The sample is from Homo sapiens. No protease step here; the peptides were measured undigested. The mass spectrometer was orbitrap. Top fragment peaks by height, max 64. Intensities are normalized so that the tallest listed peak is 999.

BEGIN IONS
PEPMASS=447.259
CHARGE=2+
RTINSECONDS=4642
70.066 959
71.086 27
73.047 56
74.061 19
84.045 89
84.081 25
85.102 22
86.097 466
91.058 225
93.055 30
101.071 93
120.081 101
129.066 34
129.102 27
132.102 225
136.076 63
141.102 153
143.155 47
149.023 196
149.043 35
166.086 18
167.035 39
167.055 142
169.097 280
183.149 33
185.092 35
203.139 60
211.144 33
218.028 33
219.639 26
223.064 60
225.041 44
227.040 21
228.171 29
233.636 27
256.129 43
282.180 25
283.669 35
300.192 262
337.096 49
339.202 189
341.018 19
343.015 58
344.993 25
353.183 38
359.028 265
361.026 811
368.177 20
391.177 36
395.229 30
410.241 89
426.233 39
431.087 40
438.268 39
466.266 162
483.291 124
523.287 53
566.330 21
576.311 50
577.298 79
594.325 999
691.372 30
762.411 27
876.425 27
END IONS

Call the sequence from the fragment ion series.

From precursor m/z 447.259 and charge 2+, the neutral mass comes to 892.503 Da.

The y series is read from the C-terminus and starts from water plus a proton (19.018):
y1 132.102: +113.084 = L/I
y2 203.139: +71.037 = A
y3 300.192: +97.053 = P
From the final y ion to the whole peptide (MH+): 593.32 = residues left unassigned

We read the b series from the N-terminus, starting from a proton (1.007):
b2 169.097: +168.090 = possibly A + P
b3 256.129: +87.032 = S
b4 353.183: +97.054 = P
b5 466.266: +113.083 = L/I
b6 594.325: +128.059 = Q
b7 691.372: +97.047 = P
b8 762.411: +71.039 = A
(MH+ - H2O) less the final b ion: 113.09 = L/I

That gives <168.090>SPLQPAL; these steps do not settle the rest. L stands for leucine or isoleucine, which have the same mass.

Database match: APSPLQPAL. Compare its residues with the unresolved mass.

168.090: AP, 168.090 by calculation
Calculated mass 892.502 Da; observed 892.503 Da.

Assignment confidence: 0.99
Ion assignments: 70.066 -> imm P | 84.045 -> imm Q-NH3 | 86.097 -> imm L/I | 101.071 -> imm Q | 132.102 -> y1 | 141.102 -> a2 | 169.097 -> b2 | 183.149 -> int. PL-CO | 185.092 -> int. PS | 203.139 -> y2 | 211.144 -> int. PL | 256.129 -> b3 | 282.180 -> y3-H2O | 300.192 -> y3 | 339.202 -> int. PLQ | 353.183 -> b4 | 395.229 -> int. PSPL | 410.241 -> y4-H2O | 426.233 -> int. SPLQ | 438.268 -> a5 | 466.266 -> b5 | 523.287 -> int. PSPLQ | 566.330 -> a6 | 576.311 -> b6-H2O | 577.298 -> b6-NH3 | 594.325 -> b6 | 691.372 -> b7 | 762.411 -> b8